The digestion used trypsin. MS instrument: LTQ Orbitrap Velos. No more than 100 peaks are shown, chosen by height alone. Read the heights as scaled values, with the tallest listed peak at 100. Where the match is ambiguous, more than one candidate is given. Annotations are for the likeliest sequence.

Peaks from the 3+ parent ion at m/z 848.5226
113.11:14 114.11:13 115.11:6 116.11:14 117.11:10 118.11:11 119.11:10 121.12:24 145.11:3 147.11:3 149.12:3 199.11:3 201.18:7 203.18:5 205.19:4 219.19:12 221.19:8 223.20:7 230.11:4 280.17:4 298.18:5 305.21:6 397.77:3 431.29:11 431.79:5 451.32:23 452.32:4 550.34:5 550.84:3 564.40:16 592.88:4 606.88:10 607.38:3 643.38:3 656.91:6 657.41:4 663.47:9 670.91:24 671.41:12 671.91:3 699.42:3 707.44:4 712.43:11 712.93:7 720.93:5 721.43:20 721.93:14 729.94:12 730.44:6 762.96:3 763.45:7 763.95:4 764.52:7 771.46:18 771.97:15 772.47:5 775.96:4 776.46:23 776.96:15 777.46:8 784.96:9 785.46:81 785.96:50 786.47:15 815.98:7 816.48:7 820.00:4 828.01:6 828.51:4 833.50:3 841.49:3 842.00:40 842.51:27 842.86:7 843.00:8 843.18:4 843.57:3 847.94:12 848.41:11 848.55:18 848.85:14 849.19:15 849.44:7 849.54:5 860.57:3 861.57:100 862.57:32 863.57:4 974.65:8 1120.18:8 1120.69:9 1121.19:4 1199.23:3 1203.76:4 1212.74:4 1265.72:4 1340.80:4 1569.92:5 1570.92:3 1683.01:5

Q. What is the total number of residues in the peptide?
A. The peptide is 15 residues long.

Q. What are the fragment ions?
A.
  451.32 y1 +K[iTRAQ8plex]
  564.40 y2 +I
  663.47 y3 +V
  764.52 y4 +T
  861.57 y5 +P
  431.29 y5++
  974.65 y6 +I
  1203.76 y8 +TQ
  397.77 b2++ +[iTRAQ8plex]-GK[iTRAQ8plex]
  550.34 b5++ +FGT
  1212.74 b6 +L
  606.88 b6++
  1340.80 b7 +Q
  670.91 b7++
  721.43 b8++ +T
  1569.92 b9 +Q
  785.46 b9++
  1683.01 b10 +I
  842.00 b10++
  843.57 y5-H2O
  712.43 b8-H2O++
  776.46 b9-H2O++
  833.50 b10-NH3++
  842.86 precursor-NH3+++
  199.11 internal-PT
  230.11 internal-QT
  280.17 internal-PTV-H2O
  298.18 internal-PTV
  305.21 cleaved tag
  113.11 reporter
  114.11 reporter
  115.11 reporter
  116.11 reporter
  117.11 reporter
  118.11 reporter
  119.11 reporter
  121.12 reporter
  431.79 y5++ isotope
  452.32 y1 isotope
  607.38 b6++ isotope
  671.41 b7++ isotope
  671.91 b7++ 2nd isotope
  712.93 b8-H2O++ isotope
  721.93 b8++ isotope
  776.96 b9-H2O++ isotope
  777.46 b9-H2O++ 2nd isotope
  785.96 b9++ isotope
  786.47 b9++ 2nd isotope
  842.51 b10++ isotope
  843.00 b10++ 2nd isotope
  843.18 precursor-NH3+++ isotope
  862.57 y5 isotope
  863.57 y5 2nd isotope
  1570.92 b9 isotope

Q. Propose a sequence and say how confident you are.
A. {"[iTRAQ8plex]-GK[iTRAQ8plex]FGTLQTQIPTVIK[iTRAQ8plex]": "secure"}

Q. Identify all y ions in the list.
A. y1, y2, y3, y4, y5, y6 and y8.